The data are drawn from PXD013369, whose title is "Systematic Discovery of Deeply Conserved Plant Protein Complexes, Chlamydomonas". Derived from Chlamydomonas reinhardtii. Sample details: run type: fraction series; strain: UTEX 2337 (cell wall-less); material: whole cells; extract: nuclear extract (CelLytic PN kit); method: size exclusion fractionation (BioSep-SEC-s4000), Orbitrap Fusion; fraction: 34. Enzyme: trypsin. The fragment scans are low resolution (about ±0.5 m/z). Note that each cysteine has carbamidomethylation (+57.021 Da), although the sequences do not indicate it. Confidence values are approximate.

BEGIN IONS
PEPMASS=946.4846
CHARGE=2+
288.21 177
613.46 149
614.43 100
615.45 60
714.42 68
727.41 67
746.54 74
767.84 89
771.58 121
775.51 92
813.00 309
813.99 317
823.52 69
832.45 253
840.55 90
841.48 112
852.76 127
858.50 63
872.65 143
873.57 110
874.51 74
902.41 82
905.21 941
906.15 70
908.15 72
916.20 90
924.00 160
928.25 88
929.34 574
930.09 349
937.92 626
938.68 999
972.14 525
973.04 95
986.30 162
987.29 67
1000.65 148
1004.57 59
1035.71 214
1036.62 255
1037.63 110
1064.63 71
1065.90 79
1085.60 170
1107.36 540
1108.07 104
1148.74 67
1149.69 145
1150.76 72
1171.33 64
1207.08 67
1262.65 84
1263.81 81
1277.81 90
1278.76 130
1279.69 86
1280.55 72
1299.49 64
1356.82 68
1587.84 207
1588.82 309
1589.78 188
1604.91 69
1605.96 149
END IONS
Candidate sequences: {"QTEQKEIYTGTPIDLR": "99%"}
Order taken from the database: Q1-E3, Q4-K5, P12-D14, L15-R16
Labelled peaks:
288.21 → y_2
613.46 → y_5
714.42 → y_6
727.41 → b_6-NH3
767.84 → y_13++
771.58 → y_7
840.55 → b_7-NH3
872.65 → y_8
937.92 → parent-H2O++
1035.71 → y_9
1148.74 → y_10
1262.65 → b_11-NH3
1263.81 → b_11-NH3 M+1
1277.81 → y_11
1587.84 → b_14-NH3
1604.91 → b_14